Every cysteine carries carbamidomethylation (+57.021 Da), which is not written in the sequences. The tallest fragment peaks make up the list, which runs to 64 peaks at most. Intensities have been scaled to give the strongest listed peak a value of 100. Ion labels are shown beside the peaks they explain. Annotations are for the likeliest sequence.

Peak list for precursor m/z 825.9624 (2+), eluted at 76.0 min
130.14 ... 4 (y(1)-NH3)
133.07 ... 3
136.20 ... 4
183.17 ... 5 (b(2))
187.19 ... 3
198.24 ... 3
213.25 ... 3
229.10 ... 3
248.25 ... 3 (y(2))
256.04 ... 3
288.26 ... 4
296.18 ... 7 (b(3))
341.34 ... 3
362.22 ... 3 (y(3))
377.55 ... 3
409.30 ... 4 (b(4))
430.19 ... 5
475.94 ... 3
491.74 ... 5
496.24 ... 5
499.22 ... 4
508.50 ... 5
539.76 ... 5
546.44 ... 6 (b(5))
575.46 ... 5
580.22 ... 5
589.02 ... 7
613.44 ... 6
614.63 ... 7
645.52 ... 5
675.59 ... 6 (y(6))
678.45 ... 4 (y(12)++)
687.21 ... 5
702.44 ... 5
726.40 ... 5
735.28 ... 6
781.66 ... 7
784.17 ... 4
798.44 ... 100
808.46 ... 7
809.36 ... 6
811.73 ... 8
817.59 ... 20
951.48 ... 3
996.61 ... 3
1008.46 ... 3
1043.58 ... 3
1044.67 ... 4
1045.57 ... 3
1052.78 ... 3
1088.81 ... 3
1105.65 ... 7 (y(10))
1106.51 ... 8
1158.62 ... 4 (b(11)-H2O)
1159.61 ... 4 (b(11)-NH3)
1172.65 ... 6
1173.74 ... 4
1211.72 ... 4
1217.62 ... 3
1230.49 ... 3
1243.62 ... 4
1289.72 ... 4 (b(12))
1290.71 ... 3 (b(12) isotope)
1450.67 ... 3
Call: [Delta:H(2)C(2)]-VGLLHSQNTSLINTK
Chance of being right: 45%
Runners-up: [Delta:H(2)C(2)]-VGLLHSQNTSLLNTK (prob. 45%)
Measured neutral mass: 1649.910 Da

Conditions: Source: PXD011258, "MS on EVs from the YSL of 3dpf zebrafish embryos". Organism(s): Danio rerio. Sample details: material: extracellular vesicles. Protease used: trypsin. Spectra from LTQ Orbitrap, fragmentation method HCD. MS2 resolution: low (0.5 m/z tolerance).